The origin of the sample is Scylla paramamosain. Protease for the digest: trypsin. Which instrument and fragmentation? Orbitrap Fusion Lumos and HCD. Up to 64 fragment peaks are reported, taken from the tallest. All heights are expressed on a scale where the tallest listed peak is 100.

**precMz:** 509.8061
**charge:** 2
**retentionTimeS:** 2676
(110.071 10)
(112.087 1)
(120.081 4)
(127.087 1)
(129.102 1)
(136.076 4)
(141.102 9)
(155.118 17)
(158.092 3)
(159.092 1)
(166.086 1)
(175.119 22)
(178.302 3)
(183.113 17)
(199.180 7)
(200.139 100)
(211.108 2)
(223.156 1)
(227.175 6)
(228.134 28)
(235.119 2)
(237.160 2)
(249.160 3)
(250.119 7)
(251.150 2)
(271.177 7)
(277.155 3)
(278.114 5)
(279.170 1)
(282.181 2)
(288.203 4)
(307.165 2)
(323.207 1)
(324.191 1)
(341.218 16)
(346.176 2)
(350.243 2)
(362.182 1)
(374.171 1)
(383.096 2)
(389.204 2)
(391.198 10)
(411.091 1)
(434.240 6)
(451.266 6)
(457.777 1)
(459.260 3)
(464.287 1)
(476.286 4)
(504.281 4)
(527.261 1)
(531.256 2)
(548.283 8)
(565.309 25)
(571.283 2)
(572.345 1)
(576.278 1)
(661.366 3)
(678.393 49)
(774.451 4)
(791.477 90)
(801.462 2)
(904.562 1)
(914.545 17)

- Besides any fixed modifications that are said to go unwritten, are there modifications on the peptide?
  No modifications to list.

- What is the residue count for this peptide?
  Its length is 8 residues.

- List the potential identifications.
  NILLNYLR
Conf.: secure

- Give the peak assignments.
  m/z 175.12: y1
m/z 288.20: y2
m/z 451.27: y3
m/z 565.31: y4
m/z 678.39: y5
m/z 791.48: y6
m/z 904.56: y7
m/z 228.13: b2
m/z 341.22: b3
m/z 158.09: y1-NH3
m/z 271.18: y2-NH3
m/z 434.24: y3-NH3
m/z 548.28: y4-NH3
m/z 661.37: y5-NH3
m/z 774.45: y6-NH3
m/z 211.11: b2-NH3
m/z 323.21: b3-H2O
m/z 324.19: b3-NH3
m/z 200.14: a2
m/z 199.18: internal-IL-CO
m/z 227.18: internal-IL
m/z 249.16: internal-YL-CO
m/z 250.12: internal-NY-CO
m/z 277.16: internal-YL
m/z 278.11: internal-NY
m/z 391.20: internal-LNY
m/z 504.28: internal-LLNY
m/z 112.09: imm R-NH3
m/z 136.08: imm Y

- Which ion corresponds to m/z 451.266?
  You are looking at y3 at m/z 451.266, which corresponds to the last 3 residues (YLR), charge 1+.

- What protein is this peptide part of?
  CLIC N-terminal domain-containing protein (O3P69_008440, A0AAW0SLK4), residues 209 to 216.

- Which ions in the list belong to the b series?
  b2 and b3.